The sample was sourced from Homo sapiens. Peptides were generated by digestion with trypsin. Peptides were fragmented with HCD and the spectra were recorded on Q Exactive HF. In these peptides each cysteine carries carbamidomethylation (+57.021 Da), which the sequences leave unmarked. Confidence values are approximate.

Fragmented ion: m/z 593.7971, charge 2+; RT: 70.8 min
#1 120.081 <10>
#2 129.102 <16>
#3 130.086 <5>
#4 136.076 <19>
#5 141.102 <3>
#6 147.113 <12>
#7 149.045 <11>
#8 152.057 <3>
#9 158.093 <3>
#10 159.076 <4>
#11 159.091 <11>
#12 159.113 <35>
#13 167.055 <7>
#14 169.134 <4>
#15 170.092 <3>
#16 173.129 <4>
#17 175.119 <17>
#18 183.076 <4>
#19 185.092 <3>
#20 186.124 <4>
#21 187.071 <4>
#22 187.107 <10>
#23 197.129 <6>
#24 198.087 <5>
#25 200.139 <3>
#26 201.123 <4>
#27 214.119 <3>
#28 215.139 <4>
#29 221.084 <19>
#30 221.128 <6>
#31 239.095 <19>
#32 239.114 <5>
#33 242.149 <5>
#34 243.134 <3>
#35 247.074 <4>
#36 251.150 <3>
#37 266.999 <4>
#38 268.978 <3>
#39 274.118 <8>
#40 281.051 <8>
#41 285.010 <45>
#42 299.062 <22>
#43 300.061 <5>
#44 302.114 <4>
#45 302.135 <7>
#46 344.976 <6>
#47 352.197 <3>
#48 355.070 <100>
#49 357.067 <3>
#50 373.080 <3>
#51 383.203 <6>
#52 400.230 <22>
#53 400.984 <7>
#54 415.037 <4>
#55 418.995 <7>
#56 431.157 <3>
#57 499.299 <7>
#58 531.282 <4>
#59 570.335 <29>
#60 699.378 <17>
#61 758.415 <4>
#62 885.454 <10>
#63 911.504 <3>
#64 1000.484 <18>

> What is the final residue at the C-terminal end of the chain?
R (arginine).

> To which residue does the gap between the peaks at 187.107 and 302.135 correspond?
Gap of 115.028 observed, consistent with residue mass 115.027 for aspartate (D).

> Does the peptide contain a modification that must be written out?
Modifications to report: none.

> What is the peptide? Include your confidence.
SVDWEAVPQR 0.99

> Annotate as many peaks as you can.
[(158.093, "y(1)-NH3"), (159.091, "Imm-W"), (159.113, "a(2)"), (175.119, "y(1)"), (187.107, "b(2)"), (302.135, "b(3)"), (383.203, "y(3)-NH3"), (400.230, "y(3)"), (431.157, "internal DWE"), (499.299, "y(4)"), (570.335, "y(5)"), (699.378, "y(6)"), (885.454, "y(7)"), (1000.484, "y(8)")]

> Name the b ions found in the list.
b2 and b3.